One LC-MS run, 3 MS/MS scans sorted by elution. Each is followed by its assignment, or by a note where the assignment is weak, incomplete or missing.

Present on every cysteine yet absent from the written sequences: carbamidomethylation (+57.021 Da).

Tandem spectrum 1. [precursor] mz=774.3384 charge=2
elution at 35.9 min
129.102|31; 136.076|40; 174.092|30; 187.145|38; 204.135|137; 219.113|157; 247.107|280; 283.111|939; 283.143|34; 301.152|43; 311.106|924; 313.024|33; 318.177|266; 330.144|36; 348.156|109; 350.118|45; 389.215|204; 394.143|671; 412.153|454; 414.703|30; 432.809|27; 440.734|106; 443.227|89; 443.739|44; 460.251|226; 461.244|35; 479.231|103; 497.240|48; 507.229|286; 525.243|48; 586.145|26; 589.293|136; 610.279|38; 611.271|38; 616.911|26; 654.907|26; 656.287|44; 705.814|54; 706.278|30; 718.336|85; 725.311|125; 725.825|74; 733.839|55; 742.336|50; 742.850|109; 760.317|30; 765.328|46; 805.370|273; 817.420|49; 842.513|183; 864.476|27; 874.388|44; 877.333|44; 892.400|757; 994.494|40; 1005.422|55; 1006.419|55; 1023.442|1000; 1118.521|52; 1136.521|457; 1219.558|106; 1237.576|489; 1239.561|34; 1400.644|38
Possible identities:
1) M[Oxidation]YTIMSSEEAANGK | 0.99
Elemental formula: C63H102N16O25S2
Calculated monoisotopic mass: 1546.6643 Da
Error: -1.4 ppm
Cleavages seen: 12 of 13
Neutral mass: 1546.662 Da
Order not fixed by the main ion series: G13-K14
Explained peaks:
129.102|31 = y1-H2O; 136.076|40 = Y immonium; 174.092|30 = n/a; 187.145|38 = n/a; 204.135|137 = y2; 219.113|157 = n/a; 247.107|280 = b2-CH4SO; 283.111|939 = a2; 283.143|34 = n/a; 301.152|43 = y3-NH3; 311.106|924 = b2; 313.024|33 = n/a; 318.177|266 = y3; 330.144|36 = n/a; 348.156|109 = b3-CH4SO; 350.118|45 = n/a; 389.215|204 = y4; 394.143|671 = b3-H2O; 412.153|454 = b3; 414.703|30 = n/a; 432.809|27 = n/a; 440.734|106 = n/a; 443.227|89 = y5-NH3; 443.739|44 = n/a; 460.251|226 = y5; 461.244|35 = n/a; 479.231|103 = n/a; 497.240|48 = a4; 507.229|286 = b4-H2O; 525.243|48 = b4; 586.145|26 = n/a; 589.293|136 = y6; 610.279|38 = y12-H2O(2+); 611.271|38 = n/a; 616.911|26 = n/a; 654.907|26 = n/a; 656.287|44 = b5; 705.814|54 = n/a; 706.278|30 = n/a; 718.336|85 = y7; 725.311|125 = n/a; 725.825|74 = n/a; 733.839|55 = n/a; 742.336|50 = precursor-CH4SO(2+); 742.850|109 = n/a; 760.317|30 = n/a; 765.328|46 = precursor-H2O(2+); 805.370|273 = y8; 817.420|49 = n/a; 842.513|183 = n/a; 864.476|27 = n/a; 874.388|44 = y9-H2O; 877.333|44 = n/a; 892.400|757 = y9; 994.494|40 = n/a; 1005.422|55 = y10-H2O; 1006.419|55 = y10-NH3; 1023.442|1000 = y10; 1118.521|52 = y11-H2O; 1136.521|457 = y11; 1219.558|106 = y12-H2O; 1237.576|489 = y12; 1239.561|34 = n/a; 1400.644|38 = y13

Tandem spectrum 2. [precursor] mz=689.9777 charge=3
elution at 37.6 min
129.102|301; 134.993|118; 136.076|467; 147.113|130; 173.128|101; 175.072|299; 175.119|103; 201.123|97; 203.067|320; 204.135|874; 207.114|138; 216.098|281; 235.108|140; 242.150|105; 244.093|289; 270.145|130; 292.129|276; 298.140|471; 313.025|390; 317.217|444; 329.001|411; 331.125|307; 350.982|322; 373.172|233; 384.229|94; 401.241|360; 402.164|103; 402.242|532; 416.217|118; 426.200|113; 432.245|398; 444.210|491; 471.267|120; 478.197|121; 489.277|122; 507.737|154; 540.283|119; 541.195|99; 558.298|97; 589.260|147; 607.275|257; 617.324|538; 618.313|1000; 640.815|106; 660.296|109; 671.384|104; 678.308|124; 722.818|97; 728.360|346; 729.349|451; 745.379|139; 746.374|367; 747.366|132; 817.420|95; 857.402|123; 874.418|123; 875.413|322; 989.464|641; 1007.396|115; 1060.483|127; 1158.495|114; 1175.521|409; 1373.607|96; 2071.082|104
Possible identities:
1) DSLGAYASQDANEQGQ[Deamidated]DLGK | 0.75
2) DSLGAYASQDANEQ[Deamidated]GQDLGK | 0.25
Neutral mass: 2066.911 Da
Explained peaks under the best match:
129.102|301 = y1-H2O; 134.993|118 = n/a; 136.076|467 = Y immonium; 147.113|130 = y1; 173.128|101 = int(SL-CO); 175.072|299 = a2; 175.119|103 = n/a; 201.123|97 = int(SL); 203.067|320 = b2; 204.135|874 = y2; 207.114|138 = int(AY-CO); 216.098|281 = int(SQ); 235.108|140 = int(AY); 242.150|105 = int(LGA); 244.093|289 = int(QD); 270.145|130 = n/a; 292.129|276 = int(GAY); 298.140|471 = b3-H2O; 313.025|390 = n/a; 317.217|444 = y3; 329.001|411 = n/a; 331.125|307 = int(SQD); 350.982|322 = n/a; 373.172|233 = b4; 384.229|94 = n/a; 401.241|360 = n/a; 402.164|103 = int(ASQD); 402.242|532 = n/a; 416.217|118 = a5; 426.200|113 = b5-H2O; 432.245|398 = y4; 444.210|491 = b5; 471.267|120 = n/a; 478.197|121 = n/a; 489.277|122 = n/a; 507.737|154 = n/a; 540.283|119 = n/a; 541.195|99 = n/a; 558.298|97 = n/a; 589.260|147 = b6-H2O; 607.275|257 = b6; 617.324|538 = n/a; 618.313|1000 = y6; 640.815|106 = n/a; 660.296|109 = b7-H2O; 671.384|104 = n/a; 678.308|124 = b7; 722.818|97 = y14-NH3(2+); 728.360|346 = y7-H2O; 729.349|451 = y7-NH3; 745.379|139 = n/a; 746.374|367 = y7; 747.366|132 = n/a; 817.420|95 = n/a; 857.402|123 = y8-H2O; 874.418|123 = n/a; 875.413|322 = y8; 989.464|641 = y9; 1007.396|115 = n/a; 1060.483|127 = y10; 1158.495|114 = y11-NH3; 1175.521|409 = y11; 1373.607|96 = n/a; 2071.082|104 = n/a

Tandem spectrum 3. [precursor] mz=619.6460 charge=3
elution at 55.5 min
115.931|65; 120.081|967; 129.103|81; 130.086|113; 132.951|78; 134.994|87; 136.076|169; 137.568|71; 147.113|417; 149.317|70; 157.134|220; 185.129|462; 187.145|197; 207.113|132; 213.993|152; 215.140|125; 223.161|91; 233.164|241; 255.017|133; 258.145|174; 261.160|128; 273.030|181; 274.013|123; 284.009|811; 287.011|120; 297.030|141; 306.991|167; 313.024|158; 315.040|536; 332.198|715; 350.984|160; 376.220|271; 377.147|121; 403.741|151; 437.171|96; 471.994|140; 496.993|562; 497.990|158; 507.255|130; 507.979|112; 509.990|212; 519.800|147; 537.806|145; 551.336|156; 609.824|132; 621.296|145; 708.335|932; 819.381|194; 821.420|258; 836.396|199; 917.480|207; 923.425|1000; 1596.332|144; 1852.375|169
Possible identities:
1) IAFIFN[Deamidated]NLSQSNMTQK | 0.60
2) IAFIFNN[Deamidated]LSQSNMTQK | 0.40
Neutral mass: 1855.916 Da
Explained peaks under the best match:
115.931|65 = n/a; 120.081|967 = F immonium; 129.103|81 = y1-H2O; 130.086|113 = y1-NH3; 132.951|78 = n/a; 134.994|87 = n/a; 136.076|169 = n/a; 137.568|71 = n/a; 147.113|417 = y1; 149.317|70 = n/a; 157.134|220 = a2; 185.129|462 = b2; 187.145|197 = n/a; 207.113|132 = n/a; 213.993|152 = n/a; 215.140|125 = n/a; 223.161|91 = n/a; 233.164|241 = int(FI-CO); 255.017|133 = n/a; 258.145|174 = y2-NH3; 261.160|128 = int(FI); 273.030|181 = n/a; 274.013|123 = n/a; 284.009|811 = n/a; 287.011|120 = n/a; 297.030|141 = n/a; 306.991|167 = n/a; 313.024|158 = n/a; 315.040|536 = n/a; 332.198|715 = b3; 350.984|160 = n/a; 376.220|271 = y3; 377.147|121 = int(FN[Deamidated]N); 403.741|151 = n/a; 437.171|96 = n/a; 471.994|140 = n/a; 496.993|562 = n/a; 497.990|158 = n/a; 507.255|130 = y4; 507.979|112 = n/a; 509.990|212 = n/a; 519.800|147 = n/a; 537.806|145 = n/a; 551.336|156 = n/a; 609.824|132 = n/a; 621.296|145 = y5; 708.335|932 = y6; 819.381|194 = n/a; 821.420|258 = b7; 836.396|199 = y7; 917.480|207 = b8-NH3; 923.425|1000 = y8; 1596.332|144 = n/a; 1852.375|169 = n/a

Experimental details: The sample under study is from Homo sapiens. The protease here was trypsin. Fragmentation was carried out by HCD.